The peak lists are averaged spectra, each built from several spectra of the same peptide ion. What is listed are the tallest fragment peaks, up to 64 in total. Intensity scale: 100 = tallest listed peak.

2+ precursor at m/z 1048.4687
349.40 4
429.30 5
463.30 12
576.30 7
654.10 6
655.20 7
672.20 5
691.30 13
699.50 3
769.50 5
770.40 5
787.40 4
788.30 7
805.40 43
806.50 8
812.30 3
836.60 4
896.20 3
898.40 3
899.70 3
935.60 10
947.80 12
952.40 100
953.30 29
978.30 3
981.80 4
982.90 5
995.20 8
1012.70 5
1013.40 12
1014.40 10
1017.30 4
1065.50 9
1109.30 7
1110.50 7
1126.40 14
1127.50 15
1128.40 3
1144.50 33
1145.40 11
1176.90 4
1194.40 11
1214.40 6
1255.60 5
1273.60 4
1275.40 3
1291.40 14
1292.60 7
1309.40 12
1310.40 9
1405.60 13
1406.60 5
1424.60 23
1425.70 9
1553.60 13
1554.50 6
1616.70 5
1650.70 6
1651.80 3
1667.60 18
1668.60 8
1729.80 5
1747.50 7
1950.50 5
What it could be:
  DSLLNEDDEIFNDLNSDK 0.99
Modified residues: none | Chemical formula: C87H134N22O38 | Monoisotopic mass: 2094.9229 Da | Explained intensity: 77% | From protein: Uncharacterized protein C21C3.14c (SPBC21C3.14c, Q9P7L0) | Protein positions: 588-605 | Organism: Schizosaccharomyces pombe
What each peak is: 429.30 = b4, 463.30 = y4, 576.30 = y5, 672.20 = b6, 691.30 = y6, 770.40 = b7-NH3, 788.30 = y7-NH3, 805.40 = y7, 806.50 = y7 isotope, 947.80 = y16^2+, 952.40 = y8, 953.30 = y8 isotope, 1013.40 = b9-H2O, 1065.50 = y9, 1126.40 = b10-H2O, 1127.50 = b10-NH3, 1128.40 = b10-NH3 isotope, 1144.50 = b10, 1145.40 = b10 isotope, 1194.40 = y10, 1273.60 = b11-H2O, 1291.40 = b11, 1309.40 = y11, 1310.40 = y11 isotope, 1405.60 = b12, 1424.60 = y12, 1425.70 = y12 isotope, 1553.60 = y13, 1554.50 = y13 isotope, 1616.70 = b14-NH3, 1650.70 = y14-NH3, 1651.80 = y14-NH3 isotope, 1667.60 = y14, 1668.60 = y14 isotope, 1729.80 = b15-H2O

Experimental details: Species sampled: Schizosaccharomyces pombe. Fragmented by CID. The fragment scans are low resolution (about ±0.5 m/z).